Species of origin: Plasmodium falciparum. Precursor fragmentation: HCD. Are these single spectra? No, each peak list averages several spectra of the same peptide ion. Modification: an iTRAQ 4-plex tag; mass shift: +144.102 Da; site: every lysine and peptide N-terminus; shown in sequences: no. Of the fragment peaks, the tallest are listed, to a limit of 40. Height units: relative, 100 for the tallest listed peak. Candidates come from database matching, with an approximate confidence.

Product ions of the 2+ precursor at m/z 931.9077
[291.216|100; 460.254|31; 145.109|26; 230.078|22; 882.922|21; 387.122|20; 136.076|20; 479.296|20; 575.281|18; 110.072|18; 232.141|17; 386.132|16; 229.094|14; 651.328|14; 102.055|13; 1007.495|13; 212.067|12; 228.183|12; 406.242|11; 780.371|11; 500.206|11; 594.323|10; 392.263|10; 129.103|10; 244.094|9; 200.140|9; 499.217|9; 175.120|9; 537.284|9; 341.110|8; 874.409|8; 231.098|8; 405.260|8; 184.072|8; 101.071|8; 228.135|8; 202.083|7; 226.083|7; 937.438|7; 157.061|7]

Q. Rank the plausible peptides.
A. SLDDS[Phospho]NGGIENMDK
Confidence: very strong

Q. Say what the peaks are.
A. y1 at 291.216 | y2 at 406.242 | y3 at 537.284 | y4 at 651.328 | y5 at 780.371 | y8 at 1007.495 | b1 at 232.141 | b3 at 460.254 | b4 at 575.281 | prec-98(2+) at 882.922 | internal-EN-18 at 226.083 | internal-GGI at 228.135 | internal-NGG at 229.094 | internal-EN at 244.094 | E immonium at 102.055 | whole tag at 145.109

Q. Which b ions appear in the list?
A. b1, b3 and b4.

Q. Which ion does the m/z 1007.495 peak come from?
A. The ion observed at m/z 1007.495 is y8. It represents the last 8 residues (GGIENMDK), charge 1+.

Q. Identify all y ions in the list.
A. y1, y2, y3, y4, y5 and y8.